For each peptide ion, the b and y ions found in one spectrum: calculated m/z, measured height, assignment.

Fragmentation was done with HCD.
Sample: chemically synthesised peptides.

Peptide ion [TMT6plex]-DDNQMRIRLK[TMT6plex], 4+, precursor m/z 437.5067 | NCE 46
323.23 7 y3^2
345.20 60 b1
349.23 1 y6^3
376.28 47 y1
379.78 17 y4^2
429.93 3 y8^3
460.22 100 b2
468.28 2 y9^3
489.36 29 y2
495.24 5 b6^2
523.35 2 y6^2
551.78 4 b7^2
574.27 24 b3
702.33 7 b4
833.37 3 b5

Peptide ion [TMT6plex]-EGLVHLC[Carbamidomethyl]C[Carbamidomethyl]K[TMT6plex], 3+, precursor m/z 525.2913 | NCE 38
348.67 8 y3^2
359.21 3 b1
376.28 19 y1
383.23 48 b5^2
405.21 3 y4^2
416.23 7 b2
439.77 7 b6^2
473.74 14 y5^2
519.78 4 b7^2
529.32 52 b3
536.31 36 y2
608.33 2 y8^2
628.39 100 b4
696.34 61 y3
765.45 11 b5
809.42 29 y4
878.53 1 b6
946.48 4 y5

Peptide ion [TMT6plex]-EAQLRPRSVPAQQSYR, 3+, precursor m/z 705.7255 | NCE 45
175.12 100 y1
338.18 11 y2
359.21 36 b1
414.25 9 b5^2
425.21 29 y3
430.25 26 b2
540.83 8 b7^2
553.27 9 y4
558.31 57 b3
584.34 5 b8^2
644.84 16 y11^2
671.39 20 b4
681.33 9 y5
717.92 10 b11^2
752.37 14 y6
781.95 9 b12^2
849.42 75 y7
878.98 6 y15^2
948.49 20 y8
971.03 25 b15^2
1035.52 31 y9

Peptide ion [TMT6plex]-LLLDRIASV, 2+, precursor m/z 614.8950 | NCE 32
118.09 7 y1
205.12 48 y2
276.16 9 y3
343.25 79 b1
389.24 2 y4
420.78 85 b5^2
456.34 38 b2
477.32 18 b6^2
512.84 45 b7^2
545.34 100 y5
556.36 61 b8^2
569.42 30 b3
660.37 11 y6
684.45 71 b4
773.45 20 y7
840.55 1 b5
886.54 43 y8
1024.67 2 b7

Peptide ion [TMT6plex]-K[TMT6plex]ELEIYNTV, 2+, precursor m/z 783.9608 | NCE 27
219.13 10 y2
333.18 5 y3
479.80 37 b4^2
496.24 4 y4
536.34 50 b5^2
587.43 3 b1
617.88 62 b6^2
674.90 100 b7^2
725.42 78 b8^2
829.55 3 b3
958.60 9 b4
1071.68 11 b5
1234.74 8 b6
1348.79 3 b7

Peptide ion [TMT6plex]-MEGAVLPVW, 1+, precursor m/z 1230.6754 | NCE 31
361.21 6 b1
401.22 4 y3
490.25 11 b2
514.30 2 y4
547.27 8 b3
618.31 55 b4
717.38 100 b5
830.46 95 b6
927.52 5 b7
1026.59 12 b8

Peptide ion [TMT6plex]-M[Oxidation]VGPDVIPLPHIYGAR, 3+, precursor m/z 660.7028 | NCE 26
175.12 4 y1
303.18 2 y3
358.70 3 y6^2
377.21 1 b1
407.22 47 y7^2
466.24 4 y4
476.27 4 b2
512.29 65 y9^2
533.30 7 b3
568.83 6 y10^2
579.32 4 y5
618.37 3 y11^2
701.39 3 b11^2
716.38 4 y6
745.38 31 b5
757.93 1 b12^2
813.44 50 y7
844.44 69 b6
926.52 10 y8
957.53 50 b7
1023.57 100 y9
1136.66 1 y10
1167.66 8 b9